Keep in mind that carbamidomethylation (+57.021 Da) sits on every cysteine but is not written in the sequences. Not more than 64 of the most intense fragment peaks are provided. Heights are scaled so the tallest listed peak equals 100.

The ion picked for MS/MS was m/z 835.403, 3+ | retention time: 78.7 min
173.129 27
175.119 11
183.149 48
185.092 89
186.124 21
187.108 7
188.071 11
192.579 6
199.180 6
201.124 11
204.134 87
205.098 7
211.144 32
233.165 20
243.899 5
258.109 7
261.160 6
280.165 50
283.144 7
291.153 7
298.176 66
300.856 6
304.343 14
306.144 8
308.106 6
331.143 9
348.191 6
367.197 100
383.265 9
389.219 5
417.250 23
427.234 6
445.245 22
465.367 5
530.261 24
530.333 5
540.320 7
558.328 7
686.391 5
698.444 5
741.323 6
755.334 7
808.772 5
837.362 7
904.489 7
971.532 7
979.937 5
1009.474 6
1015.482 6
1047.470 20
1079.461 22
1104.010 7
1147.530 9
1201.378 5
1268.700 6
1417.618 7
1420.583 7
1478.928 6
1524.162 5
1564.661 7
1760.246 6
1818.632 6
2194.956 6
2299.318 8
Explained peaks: 204.134 (y2); 367.197 (y3); 530.261 (y4); 837.362 (y6); 1079.461 (y8); 1420.583 (y11); 1047.470 (y16^2); 1104.010 (y17^2); 1147.530 (y18^2); 211.144 (b2); 298.176 (b3); 558.328 (b5); 186.124 (y2-H2O); 187.108 (y2-NH3); 280.165 (b3-H2O); 540.320 (b5-H2O); 183.149 (a2); 530.333 (a5); 173.129 (internal SL-CO); 185.092 (internal PS); 201.124 (internal SL); 233.165 (internal LF-CO); 258.109 (internal QE); 261.160 (internal LF); 308.106 (internal CF); 348.191 (internal SLF); 389.219 (internal FLQ); 445.245 (internal PSLF); 686.391 (internal PSLFLQ)
Possible sequences:
* IPSLFLQERPEDNQCFYYGK (very strong, 99%)
PTMs: only the fixed ones; Chemical formula: C114H166N28O34S; Monoisotopic mass: 2503.1842 Da; Explained intensity: 74%; Cleavages seen: 10 of 19; Residues the ladder does not order: I1-P2, L6-R9, P10-D12, N13-Q14, C15-F16, G19-K20

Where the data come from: The protease here was trypsin. The peptides were measured on Q Exactive.